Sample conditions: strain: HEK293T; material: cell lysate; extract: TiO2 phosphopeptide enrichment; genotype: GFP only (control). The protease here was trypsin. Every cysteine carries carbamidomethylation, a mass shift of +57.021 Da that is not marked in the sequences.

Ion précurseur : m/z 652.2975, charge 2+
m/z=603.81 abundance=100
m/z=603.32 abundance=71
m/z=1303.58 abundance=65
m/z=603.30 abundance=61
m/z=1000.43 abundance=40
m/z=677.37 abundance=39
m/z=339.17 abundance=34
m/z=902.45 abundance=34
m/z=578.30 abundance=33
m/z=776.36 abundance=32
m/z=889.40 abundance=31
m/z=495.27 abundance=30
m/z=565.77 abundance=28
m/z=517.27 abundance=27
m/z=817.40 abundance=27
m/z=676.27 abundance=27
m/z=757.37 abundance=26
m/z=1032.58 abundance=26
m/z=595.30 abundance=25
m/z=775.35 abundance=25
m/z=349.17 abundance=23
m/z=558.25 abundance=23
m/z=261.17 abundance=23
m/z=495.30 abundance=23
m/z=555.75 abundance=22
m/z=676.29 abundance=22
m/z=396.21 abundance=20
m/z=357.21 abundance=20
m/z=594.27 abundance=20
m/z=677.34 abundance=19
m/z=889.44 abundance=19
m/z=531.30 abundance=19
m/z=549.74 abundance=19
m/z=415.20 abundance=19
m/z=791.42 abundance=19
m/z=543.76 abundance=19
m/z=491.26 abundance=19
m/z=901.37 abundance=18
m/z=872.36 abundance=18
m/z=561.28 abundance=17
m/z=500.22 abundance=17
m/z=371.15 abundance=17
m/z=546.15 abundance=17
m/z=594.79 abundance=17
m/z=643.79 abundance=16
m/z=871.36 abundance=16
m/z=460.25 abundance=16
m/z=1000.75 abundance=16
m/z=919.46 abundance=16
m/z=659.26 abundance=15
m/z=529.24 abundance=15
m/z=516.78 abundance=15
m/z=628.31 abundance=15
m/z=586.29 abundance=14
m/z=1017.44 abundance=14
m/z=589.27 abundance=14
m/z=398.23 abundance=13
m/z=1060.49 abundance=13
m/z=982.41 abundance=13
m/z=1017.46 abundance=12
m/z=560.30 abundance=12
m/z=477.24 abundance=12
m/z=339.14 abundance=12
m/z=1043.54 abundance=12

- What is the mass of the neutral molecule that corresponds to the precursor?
  Result 1302.580 Da; calc: (m/z − 1.00728) × 2.

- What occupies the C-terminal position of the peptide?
  Lysine, written K.

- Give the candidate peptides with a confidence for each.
  [Acetyl]-MLQNVT[Phospho]PHNK
Assignment confidence: almost certain

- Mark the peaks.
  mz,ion
1303.58,p
603.30,p-H3PO4^2
1000.43,y8-NH3
677.37,y6-H3PO4
578.30,y5-H3PO4
889.40,y7
495.27,y4
565.77,y9^2
676.27,y5
775.35,y6
396.21,y7-H3PO4^2
415.20,b3
791.42,y7-H3PO4
872.36,y7-NH3
500.22,y8-H2O^2
643.79,p-NH3^2
460.25,y8-H3PO4^2
919.46,y8-H3PO4
659.26,y5-NH3
529.24,b4
516.78,y9-H3PO4^2
628.31,b5
1017.44,y8

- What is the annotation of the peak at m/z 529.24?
  The peak at m/z 529.24 is the ion b4, which here means the first 4 residues (MLQN), charge 1+.

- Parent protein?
  Bromodomain-containing protein 2 (BRD2, P25440), residues 1 to 10.

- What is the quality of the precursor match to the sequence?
  The deviation from the calculated m/z of 652.2969 is +1.0 ppm.

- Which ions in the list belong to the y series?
  y4, y5, y6, y7, y8 and y9.